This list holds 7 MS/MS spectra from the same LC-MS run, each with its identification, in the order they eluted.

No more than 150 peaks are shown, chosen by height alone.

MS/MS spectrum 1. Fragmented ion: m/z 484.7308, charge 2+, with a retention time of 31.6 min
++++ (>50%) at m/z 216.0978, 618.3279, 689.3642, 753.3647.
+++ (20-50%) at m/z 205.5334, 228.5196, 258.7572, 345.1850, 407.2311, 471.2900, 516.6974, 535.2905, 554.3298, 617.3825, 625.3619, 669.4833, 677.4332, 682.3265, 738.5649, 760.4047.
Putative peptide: SGAAM(ox)QM(ox)LK 99%
Error: +0.4 ppm | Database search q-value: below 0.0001 | Observed mass: 967.447 Da
Annotation: {"216.0978": "b(3)+", "407.2311": "y(3)+", "471.2900": "y(4)-CH4SO+", "535.2905": "y(4)+", "618.3279": "y(5)-CH4SO+", "682.3265": "y(5)+", "689.3642": "y(6)-CH4SO+", "753.3647": "y(6)+", "760.4047": "y(7)-CH4SO+"}

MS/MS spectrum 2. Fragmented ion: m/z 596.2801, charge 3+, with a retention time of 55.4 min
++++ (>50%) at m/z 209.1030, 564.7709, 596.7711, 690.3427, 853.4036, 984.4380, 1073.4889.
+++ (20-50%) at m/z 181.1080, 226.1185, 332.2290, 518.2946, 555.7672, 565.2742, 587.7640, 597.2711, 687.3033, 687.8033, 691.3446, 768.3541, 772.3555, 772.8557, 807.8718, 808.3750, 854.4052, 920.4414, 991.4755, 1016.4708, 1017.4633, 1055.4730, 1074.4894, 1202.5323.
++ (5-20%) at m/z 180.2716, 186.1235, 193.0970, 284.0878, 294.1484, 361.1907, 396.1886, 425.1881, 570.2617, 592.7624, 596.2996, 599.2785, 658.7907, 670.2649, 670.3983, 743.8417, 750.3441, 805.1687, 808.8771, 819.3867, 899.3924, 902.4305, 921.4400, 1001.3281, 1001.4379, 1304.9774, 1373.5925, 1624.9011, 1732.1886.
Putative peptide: ATAGLGNEGYYGDGEGKK 99%
Error: +0.8 ppm | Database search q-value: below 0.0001 | Observed mass: 1785.818 Da
Annotation: {"186.1235": "int(GK)", "226.1185": "b(3)-H2O+", "332.2290": "y(3)+", "518.2946": "y(5)+", "592.7624": "y(11)-H2O++", "658.7907": "y(12)++", "687.3033": "y(13)++", "687.8033": "y(13)++ isotope", "690.3427": "y(7)+", "691.3446": "y(7)+ isotope", "743.8417": "y(14)++", "772.3555": "y(15)++", "772.8557": "y(15)++ isotope", "807.8718": "y(16)++", "808.3750": "y(16)++ isotope", "808.8771": "y(16)++ 2nd isotope", "853.4036": "y(8)+", "854.4052": "y(8)+ isotope", "1016.4708": "y(9)+", "1055.4730": "y(10)-H2O+", "1073.4889": "y(10)+", "1074.4894": "y(10)+ isotope", "1202.5323": "y(11)+", "1373.5925": "y(13)+"}

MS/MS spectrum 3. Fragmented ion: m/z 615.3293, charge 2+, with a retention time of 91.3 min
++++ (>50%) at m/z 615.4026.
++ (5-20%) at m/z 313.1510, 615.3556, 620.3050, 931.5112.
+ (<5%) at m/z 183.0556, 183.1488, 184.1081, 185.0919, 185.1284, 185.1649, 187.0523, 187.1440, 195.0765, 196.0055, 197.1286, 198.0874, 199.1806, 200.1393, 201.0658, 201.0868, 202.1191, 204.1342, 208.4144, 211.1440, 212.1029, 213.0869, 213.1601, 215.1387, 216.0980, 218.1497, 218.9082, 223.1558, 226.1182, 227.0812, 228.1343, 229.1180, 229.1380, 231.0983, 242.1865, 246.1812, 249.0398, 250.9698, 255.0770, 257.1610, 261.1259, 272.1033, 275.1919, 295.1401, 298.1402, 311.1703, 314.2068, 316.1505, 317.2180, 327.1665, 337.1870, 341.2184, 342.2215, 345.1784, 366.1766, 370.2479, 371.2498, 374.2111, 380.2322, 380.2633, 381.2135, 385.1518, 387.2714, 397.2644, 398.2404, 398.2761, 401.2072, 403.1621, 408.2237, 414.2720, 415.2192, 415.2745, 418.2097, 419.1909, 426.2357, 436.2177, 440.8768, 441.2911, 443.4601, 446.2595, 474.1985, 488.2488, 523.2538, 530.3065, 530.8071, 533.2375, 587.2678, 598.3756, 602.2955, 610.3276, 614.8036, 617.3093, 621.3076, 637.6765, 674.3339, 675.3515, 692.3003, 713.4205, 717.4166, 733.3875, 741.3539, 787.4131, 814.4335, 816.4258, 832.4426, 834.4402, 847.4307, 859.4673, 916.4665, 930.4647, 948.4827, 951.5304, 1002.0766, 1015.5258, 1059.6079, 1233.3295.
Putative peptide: TIVEIGPM(ox)TPR 90%
Error: -3.7 ppm | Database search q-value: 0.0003 | Observed mass: 1228.644 Da
Annotation: {"187.1440": "a(2)+", "197.1286": "b(2)-H2O+", "215.1387": "b(2)+", "314.2068": "b(3)+", "610.3276": "y(6)-CH4SO+", "617.3093": "y(5)+", "674.3339": "y(6)+", "787.4131": "y(7)+", "916.4665": "y(8)+", "951.5304": "y(9)-CH4SO+", "1015.5258": "y(9)+"}

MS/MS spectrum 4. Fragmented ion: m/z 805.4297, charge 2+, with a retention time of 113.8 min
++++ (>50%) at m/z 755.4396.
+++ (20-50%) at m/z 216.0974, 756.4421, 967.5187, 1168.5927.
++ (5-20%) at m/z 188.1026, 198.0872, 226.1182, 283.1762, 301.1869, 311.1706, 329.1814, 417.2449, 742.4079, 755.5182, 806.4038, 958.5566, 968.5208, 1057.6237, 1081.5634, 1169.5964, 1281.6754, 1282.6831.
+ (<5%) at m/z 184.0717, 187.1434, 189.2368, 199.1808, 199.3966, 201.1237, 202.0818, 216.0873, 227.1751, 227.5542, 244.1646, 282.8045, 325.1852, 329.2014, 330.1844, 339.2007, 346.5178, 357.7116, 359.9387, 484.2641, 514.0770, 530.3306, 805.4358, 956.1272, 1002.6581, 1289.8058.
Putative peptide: NTLISNPDPQILER 99%
Error: -1.4 ppm | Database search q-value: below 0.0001 | Observed mass: 1608.845 Da
Annotation: {"184.0717": "int(SN-H2O)", "188.1026": "a(2)+", "198.0872": "b(2)-H2O+", "199.1808": "int(LI-CO)", "201.1237": "int(IS)", "202.0818": "int(SN)", "216.0974": "b(2)+", "226.1182": "int(PQ)", "227.1751": "int(LI)", "301.1869": "a(3)+", "311.1706": "b(3)-H2O+", "329.1814": "b(3)+", "330.1844": "b(3)+ isotope", "339.2007": "int(PQI)", "417.2449": "y(3)+", "484.2641": "y(8)++", "530.3306": "y(4)+", "755.4396": "y(6)+", "756.4421": "y(6)+ isotope", "967.5187": "y(8)+", "968.5208": "y(8)+ isotope", "1081.5634": "y(9)+", "1168.5927": "y(10)+", "1169.5964": "y(10)+ isotope", "1281.6754": "y(11)+", "1282.6831": "y(11)+ isotope"}

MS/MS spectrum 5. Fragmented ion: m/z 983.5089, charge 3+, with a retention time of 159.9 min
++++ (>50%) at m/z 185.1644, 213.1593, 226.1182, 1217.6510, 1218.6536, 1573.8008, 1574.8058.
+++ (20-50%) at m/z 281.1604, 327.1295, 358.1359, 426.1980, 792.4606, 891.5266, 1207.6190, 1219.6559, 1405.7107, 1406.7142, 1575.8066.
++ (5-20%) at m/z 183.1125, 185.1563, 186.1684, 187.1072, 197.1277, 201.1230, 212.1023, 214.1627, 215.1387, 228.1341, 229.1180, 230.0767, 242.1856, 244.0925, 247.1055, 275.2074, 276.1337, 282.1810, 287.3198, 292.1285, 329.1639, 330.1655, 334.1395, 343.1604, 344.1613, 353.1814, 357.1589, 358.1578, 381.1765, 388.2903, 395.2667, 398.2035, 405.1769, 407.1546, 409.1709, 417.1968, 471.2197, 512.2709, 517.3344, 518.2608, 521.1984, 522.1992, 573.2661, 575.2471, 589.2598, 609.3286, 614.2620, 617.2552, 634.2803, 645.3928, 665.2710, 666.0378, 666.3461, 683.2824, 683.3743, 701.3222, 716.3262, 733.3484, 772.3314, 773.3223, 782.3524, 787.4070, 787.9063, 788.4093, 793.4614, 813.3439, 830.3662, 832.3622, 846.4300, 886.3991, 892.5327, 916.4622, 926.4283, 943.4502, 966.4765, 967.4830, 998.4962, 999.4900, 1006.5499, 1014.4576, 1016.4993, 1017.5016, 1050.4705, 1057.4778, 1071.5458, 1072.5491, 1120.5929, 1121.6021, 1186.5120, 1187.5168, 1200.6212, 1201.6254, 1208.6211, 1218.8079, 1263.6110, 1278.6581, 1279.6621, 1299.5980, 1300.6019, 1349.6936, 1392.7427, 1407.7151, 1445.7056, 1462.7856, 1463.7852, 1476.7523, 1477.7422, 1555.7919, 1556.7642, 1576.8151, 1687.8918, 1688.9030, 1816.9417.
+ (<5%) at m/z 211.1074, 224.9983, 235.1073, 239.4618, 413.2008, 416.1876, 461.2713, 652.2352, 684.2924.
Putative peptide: IVINDQYSTVELPAGMPNDVFQELKK 99%
Error: +1.6 ppm | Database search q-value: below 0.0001 | Observed mass: 2947.505 Da
Annotation: {"185.1644": "a(2)+", "186.1684": "a(2)+ isotope", "213.1593": "b(2)+", "214.1627": "b(2)+ isotope", "226.1182": "int(PAG)", "275.2074": "y(2)+", "282.1810": "int(LPA)", "327.1295": "int(PND)", "330.1655": "int(TVE)", "343.1604": "int(IND)", "344.1613": "int(IND) isotope", "357.1589": "int(PAGM)", "358.1359": "int(NDQ)", "388.2903": "y(3)+", "405.1769": "int(FQE)", "407.1546": "int(DQY)", "417.1968": "int(STVE)", "426.1980": "int(PNDV)", "471.2197": "int(INDQ)", "517.3344": "y(4)+", "518.2608": "int(FQEL)", "521.1984": "int(NDQY)", "522.1992": "int(NDQY) isotope", "573.2661": "int(PNDVF)", "609.3286": "y(10)++", "645.3928": "y(5)+", "666.3461": "b(6)-NH3+", "683.3743": "b(6)+", "701.3222": "int(PNDVFQ)", "787.4070": "y(14)++", "787.9063": "y(14)++ isotope", "788.4093": "y(14)++ 2nd isotope", "792.4606": "y(6)+", "793.4614": "y(6)+ isotope", "846.4300": "b(7)+", "891.5266": "y(7)+", "892.5327": "y(7)+ isotope", "1006.5499": "y(8)+", "1016.4993": "b(9)-H2O+", "1017.5016": "b(9)-H2O+ isotope", "1120.5929": "y(9)+", "1121.6021": "y(9)+ isotope", "1200.6212": "y(10)-NH3+", "1201.6254": "y(10)-NH3+ isotope", "1217.6510": "y(10)+", "1218.6536": "y(10)+ isotope", "1219.6559": "y(10)+ 2nd isotope", "1405.7107": "y(12)+", "1406.7142": "y(12)+ isotope", "1407.7151": "y(12)+ 2nd isotope", "1476.7523": "y(13)+", "1555.7919": "y(14)-H2O+", "1556.7642": "y(14)-NH3+", "1573.8008": "y(14)+", "1574.8058": "y(14)+ isotope", "1575.8066": "y(14)+ 2nd isotope", "1576.8151": "y(14)+ 3rd isotope"}
Probable second peptide in the scan: MDSGIALAGALGYNFNPVR/2 at m/z 983.50, with b(6)+ 575.2471, y(8)+ 966.4765, y(11)+ 1207.6190, y(12)+ 1278.6581, y(14)+ 1462.7856

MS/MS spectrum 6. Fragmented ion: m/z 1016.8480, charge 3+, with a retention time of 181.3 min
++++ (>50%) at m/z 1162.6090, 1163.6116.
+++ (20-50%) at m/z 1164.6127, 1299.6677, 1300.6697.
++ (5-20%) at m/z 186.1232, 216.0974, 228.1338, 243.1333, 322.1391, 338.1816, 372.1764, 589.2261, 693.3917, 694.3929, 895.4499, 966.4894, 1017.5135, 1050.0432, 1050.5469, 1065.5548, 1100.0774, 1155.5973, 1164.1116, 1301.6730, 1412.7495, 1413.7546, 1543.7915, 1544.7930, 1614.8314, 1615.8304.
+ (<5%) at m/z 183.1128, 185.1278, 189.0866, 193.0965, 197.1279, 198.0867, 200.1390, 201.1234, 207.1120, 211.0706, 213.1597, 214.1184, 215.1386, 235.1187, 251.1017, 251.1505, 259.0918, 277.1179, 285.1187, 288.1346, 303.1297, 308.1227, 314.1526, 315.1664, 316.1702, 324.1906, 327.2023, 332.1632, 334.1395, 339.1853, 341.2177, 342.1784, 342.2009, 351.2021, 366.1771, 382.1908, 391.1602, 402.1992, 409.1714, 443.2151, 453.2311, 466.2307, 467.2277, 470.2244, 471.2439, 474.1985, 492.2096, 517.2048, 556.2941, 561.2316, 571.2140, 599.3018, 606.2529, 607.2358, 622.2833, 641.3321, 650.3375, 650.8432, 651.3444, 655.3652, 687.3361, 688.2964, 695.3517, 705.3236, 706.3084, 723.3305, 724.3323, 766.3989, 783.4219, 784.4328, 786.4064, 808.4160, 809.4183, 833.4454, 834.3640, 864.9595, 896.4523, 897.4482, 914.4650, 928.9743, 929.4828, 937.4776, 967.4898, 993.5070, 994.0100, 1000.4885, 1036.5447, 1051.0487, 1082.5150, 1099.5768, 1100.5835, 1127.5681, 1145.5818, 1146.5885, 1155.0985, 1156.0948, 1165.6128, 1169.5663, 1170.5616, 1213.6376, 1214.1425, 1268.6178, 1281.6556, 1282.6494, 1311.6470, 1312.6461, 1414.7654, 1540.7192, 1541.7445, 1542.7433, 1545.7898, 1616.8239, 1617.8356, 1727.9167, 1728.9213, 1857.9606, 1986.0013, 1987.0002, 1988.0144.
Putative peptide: TGYSTNVQVLEELAMLHPVASDLLEYR 99%
Error: -1.7 ppm | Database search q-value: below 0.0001 | Observed mass: 3047.522 Da
Annotation: {"185.1278": "int(LA)", "186.1232": "int(NV-CO)", "189.0866": "int(ST)", "197.1279": "int(PV)", "198.0867": "int(TN-H2O)", "200.1390": "int(VQ-CO)", "213.1597": "int(VL)", "214.1184": "int(NV)", "215.1386": "int(LE-CO)", "216.0974": "int(TN)", "228.1338": "int(VQ)", "235.1187": "int(HP)", "243.1333": "int(LE)", "251.1017": "int(YS)", "251.1505": "int(LH)", "259.0918": "int(EE)", "285.1187": "int(STN-H2O)", "303.1297": "int(STN)", "308.1227": "int(GYS)", "315.1664": "int(TNV)", "316.1702": "int(LAM)", "322.1391": "b(3)+", "324.1906": "int(VLE-H2O)", "327.2023": "int(VQV)", "338.1816": "y(2)+", "339.1853": "y(2)+ isotope", "341.2177": "int(QVL)", "342.1784": "int(NVQ)", "342.2009": "int(VLE)", "372.1764": "int(LEE)", "382.1908": "int(MLH)", "391.1602": "b(4)-H2O+", "402.1992": "int(STNV)", "409.1714": "b(4)+", "443.2151": "int(EELA)", "467.2277": "y(3)+", "470.2244": "int(PVASD)", "471.2439": "int(VLEE)", "492.2096": "b(5)-H2O+", "606.2529": "b(6)-H2O+", "607.2358": "b(6)-NH3+", "641.3321": "y(11)-H2O++", "650.3375": "y(11)++", "650.8432": "y(11)++ isotope", "651.3444": "y(11)++ 2nd isotope", "693.3917": "y(5)+", "694.3929": "y(5)+ isotope", "705.3236": "b(7)-H2O+", "706.3084": "b(7)-NH3+", "723.3305": "b(7)+", "724.3323": "b(7)+ isotope", "808.4160": "y(6)+", "809.4183": "y(6)+ isotope", "834.3640": "b(8)-NH3+", "895.4499": "y(7)+", "896.4523": "y(7)+ isotope", "897.4482": "y(7)+ 2nd isotope", "928.9743": "y(16)++", "929.4828": "y(16)++ isotope", "966.4894": "y(8)+", "967.4898": "y(8)+ isotope", "993.5070": "y(17)++", "994.0100": "y(17)++ isotope", "1050.0432": "y(18)++", "1050.5469": "y(18)++ isotope", "1051.0487": "y(18)++ 2nd isotope", "1065.5548": "y(9)+", "1099.5768": "y(19)++", "1145.5818": "y(10)-NH3+", "1146.5885": "y(10)-NH3+ isotope", "1155.0985": "y(20)-NH3++", "1155.5973": "y(20)-NH3++ isotope", "1156.0948": "y(20)-NH3++ 2nd isotope", "1162.6090": "y(10)+", "1163.6116": "y(10)+ isotope", "1164.6127": "y(10)+ 2nd isotope", "1165.6128": "y(10)+ 3rd isotope", "1169.5663": "b(22)-H2O++", "1281.6556": "y(11)-H2O+", "1282.6494": "y(11)-H2O+ isotope", "1299.6677": "y(11)+", "1300.6697": "y(11)+ isotope", "1301.6730": "y(11)+ 2nd isotope", "1412.7495": "y(12)+", "1413.7546": "y(12)+ isotope", "1414.7654": "y(12)+ 2nd isotope", "1543.7915": "y(13)+", "1544.7930": "y(13)+ isotope", "1545.7898": "y(13)+ 2nd isotope", "1614.8314": "y(14)+", "1615.8304": "y(14)+ isotope", "1616.8239": "y(14)+ 2nd isotope", "1617.8356": "y(14)+ 3rd isotope", "1727.9167": "y(15)+", "1728.9213": "y(15)+ isotope", "1986.0013": "y(17)+", "1987.0002": "y(17)+ isotope", "1988.0144": "y(17)+ 2nd isotope"}

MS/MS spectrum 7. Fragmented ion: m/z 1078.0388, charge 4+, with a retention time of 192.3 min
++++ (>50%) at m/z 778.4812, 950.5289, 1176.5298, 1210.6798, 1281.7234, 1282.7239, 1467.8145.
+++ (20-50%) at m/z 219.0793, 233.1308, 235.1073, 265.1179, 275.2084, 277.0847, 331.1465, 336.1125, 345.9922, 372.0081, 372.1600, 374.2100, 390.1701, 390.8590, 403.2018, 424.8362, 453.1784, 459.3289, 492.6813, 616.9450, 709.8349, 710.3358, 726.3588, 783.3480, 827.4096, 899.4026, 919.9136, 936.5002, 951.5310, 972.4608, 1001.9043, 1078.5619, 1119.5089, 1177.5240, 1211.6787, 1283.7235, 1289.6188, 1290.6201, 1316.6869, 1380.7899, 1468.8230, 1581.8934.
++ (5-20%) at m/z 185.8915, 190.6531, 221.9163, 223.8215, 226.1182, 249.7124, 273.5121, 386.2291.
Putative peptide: APHGSIYTYEGLEM(ox)ILIM(ox)AAYEQDLSVAFIGDGVYALKK 90%
Error: -2.6 ppm | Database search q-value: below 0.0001 | Observed mass: 4308.126 Da
Annotation: {"219.0793": "int(M(ox)A)", "235.1073": "int(AY)", "265.1179": "int(YT)", "275.2084": "y(2)+", "277.0847": "int(EM(ox))", "372.1600": "int(LEM(ox)-H2O)", "374.2100": "int(M(ox)IL)", "390.1701": "int(LEM(ox))", "403.2018": "int(IM(ox)AA)", "453.1784": "int(M(ox)AAY)", "459.3289": "y(4)+", "709.8349": "b(13)++", "710.3358": "b(13)++ isotope", "726.3588": "b(7)+", "778.4812": "y(7)+", "783.3480": "b(14)++", "827.4096": "b(8)+", "950.5289": "y(9)+", "951.5310": "y(9)+ isotope", "972.4608": "b(9)-H2O+", "1119.5089": "b(10)+", "1176.5298": "b(11)+", "1177.5240": "b(11)+ isotope", "1210.6798": "y(11)+", "1211.6787": "y(11)+ isotope", "1281.7234": "y(12)+", "1282.7239": "y(12)+ isotope", "1283.7235": "y(12)+ 2nd isotope", "1289.6188": "b(12)+", "1290.6201": "b(12)+ isotope", "1380.7899": "y(13)+", "1467.8145": "y(14)+", "1468.8230": "y(14)+ isotope"}

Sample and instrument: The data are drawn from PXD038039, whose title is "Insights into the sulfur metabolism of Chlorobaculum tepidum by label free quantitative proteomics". The sample originates from Chlorobaculum tepidum TLS. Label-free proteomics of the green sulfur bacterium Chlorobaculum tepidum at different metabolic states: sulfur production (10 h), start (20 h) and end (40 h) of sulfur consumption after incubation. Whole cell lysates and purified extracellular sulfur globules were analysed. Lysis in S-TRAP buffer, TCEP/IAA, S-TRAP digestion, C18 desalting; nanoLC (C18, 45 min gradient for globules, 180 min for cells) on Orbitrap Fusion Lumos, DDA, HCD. Sample conditions: material: whole cell lysate; time: 20 hours post incubation. Peptides were produced with trypsin as the protease. Peptide fragmentation: HCD.